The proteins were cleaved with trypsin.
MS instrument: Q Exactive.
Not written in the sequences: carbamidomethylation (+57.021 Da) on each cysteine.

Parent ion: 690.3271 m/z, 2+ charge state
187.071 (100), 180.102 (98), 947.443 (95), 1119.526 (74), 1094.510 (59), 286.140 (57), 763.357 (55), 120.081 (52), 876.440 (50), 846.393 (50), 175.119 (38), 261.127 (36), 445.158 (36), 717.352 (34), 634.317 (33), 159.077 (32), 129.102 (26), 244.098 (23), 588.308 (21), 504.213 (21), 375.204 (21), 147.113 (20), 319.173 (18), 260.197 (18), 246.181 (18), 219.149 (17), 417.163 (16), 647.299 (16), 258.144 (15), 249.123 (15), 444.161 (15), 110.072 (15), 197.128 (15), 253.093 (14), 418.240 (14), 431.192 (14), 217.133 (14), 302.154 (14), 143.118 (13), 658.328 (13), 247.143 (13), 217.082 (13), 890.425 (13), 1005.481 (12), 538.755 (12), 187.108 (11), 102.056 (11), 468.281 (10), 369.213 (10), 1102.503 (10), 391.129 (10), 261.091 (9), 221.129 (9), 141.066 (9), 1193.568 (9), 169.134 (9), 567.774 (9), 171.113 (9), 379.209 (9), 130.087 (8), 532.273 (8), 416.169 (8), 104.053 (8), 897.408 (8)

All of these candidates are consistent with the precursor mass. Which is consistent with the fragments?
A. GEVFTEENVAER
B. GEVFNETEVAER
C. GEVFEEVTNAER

Option A.

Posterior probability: 0.99
Marked peaks: immonium E 102.056, immonium F 120.081, a2 159.077, y1 175.119, b2 187.071, a3 258.144, b3 286.140, y9-H2O++ 538.755, y5 588.308, y6 717.352, y7 846.393, y8 947.443, y9 1094.510, y10 1193.568
Another precursor seems to contribute: LM(+15.99)NEIESEVSGR [z=2] - b2 261.127, y3 319.173, y4 418.240, b4 504.213, y6 634.317, y7 763.357, y8 876.440, y9 1005.481, y10 1119.526